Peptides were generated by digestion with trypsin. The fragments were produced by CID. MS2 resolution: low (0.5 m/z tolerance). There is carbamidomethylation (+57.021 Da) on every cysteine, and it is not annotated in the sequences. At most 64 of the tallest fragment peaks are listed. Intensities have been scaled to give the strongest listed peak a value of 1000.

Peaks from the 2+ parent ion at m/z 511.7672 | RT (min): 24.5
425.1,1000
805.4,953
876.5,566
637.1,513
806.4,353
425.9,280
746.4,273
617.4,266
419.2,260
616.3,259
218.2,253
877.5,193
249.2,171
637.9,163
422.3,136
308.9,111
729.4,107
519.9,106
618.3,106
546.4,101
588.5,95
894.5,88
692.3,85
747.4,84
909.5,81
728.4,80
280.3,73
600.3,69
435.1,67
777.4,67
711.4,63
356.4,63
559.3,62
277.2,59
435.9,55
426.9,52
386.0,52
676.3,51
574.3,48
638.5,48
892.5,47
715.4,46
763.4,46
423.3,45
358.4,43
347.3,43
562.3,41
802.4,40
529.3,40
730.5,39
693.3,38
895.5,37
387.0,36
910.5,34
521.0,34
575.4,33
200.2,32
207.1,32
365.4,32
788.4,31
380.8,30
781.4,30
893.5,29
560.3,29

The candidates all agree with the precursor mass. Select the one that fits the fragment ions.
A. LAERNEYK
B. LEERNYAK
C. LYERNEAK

C
Compare the matched b and y ions: 4 for A, 5 for B and 11 for C.

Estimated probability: 0.99
Peak identities: {"y2-H2O": 200.2, "y2": 218.2, "a2": 249.2, "b2": 277.2, "y3": 347.3, "b4": 562.3, "y5-NH3": 600.3, "y5": 617.4, "y5 iso1": 618.3, "b5": 676.3, "y6-H2O": 728.4, "y6-NH3": 729.4, "y6-NH3 iso1": 730.5, "y6": 746.4, "y6 iso1": 747.4, "a6": 777.4, "b6-NH3": 788.4, "b6": 805.4, "b6 iso1": 806.4, "b7": 876.5, "b7 iso1": 877.5, "y7-NH3": 892.5, "y7-NH3 iso1": 893.5, "y7": 909.5, "y7 iso1": 910.5}